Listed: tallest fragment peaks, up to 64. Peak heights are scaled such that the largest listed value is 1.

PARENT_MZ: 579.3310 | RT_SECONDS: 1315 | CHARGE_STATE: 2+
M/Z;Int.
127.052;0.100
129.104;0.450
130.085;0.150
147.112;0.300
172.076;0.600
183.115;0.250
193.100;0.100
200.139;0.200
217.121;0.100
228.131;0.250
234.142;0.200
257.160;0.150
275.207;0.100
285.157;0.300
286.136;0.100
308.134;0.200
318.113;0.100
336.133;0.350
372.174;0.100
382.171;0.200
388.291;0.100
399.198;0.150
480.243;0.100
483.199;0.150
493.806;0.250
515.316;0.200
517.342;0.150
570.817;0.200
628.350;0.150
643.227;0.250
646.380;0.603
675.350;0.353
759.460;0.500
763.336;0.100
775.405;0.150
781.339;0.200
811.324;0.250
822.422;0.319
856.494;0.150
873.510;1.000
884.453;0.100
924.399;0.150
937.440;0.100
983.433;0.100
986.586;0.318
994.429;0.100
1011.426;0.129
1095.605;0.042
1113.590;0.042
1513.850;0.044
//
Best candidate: GNINIEELKK [confident, 99%]
PTMs: none
Chemical formula: C50H88N14O17
Mass error: +2.0 ppm
Share of listed intensity explained: 48%
Bonds covered: 8 of 9
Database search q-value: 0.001
From protein: Glycine cleavage system P protein (LOC101506313, A0A1S3E6U3)
Protein positions: 713-722
Measured neutral mass: 1156.647 Da
Peak identities: 147.112 [y1], 275.207 [y2], 388.291 [y3], 517.342 [y4], 646.380 [y5], 759.460 [y6], 873.510 [y7], 986.586 [y8], 493.806 [y8^2], 285.157 [b3], 399.198 [b4], 129.104 [y1-H2O], 130.085 [y1-NH3], 856.494 [y7-NH3], 382.171 [b4-NH3], 257.160 [a3], 570.817 [precursor-NH3^2], 372.174 [internal IEE]

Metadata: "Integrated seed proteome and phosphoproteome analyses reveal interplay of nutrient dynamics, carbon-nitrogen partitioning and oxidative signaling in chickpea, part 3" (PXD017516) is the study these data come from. The biological source of the sample is Cicer arietinum. Cleavage enzyme: trypsin. What were the spectra measured on? TripleTOF 6600.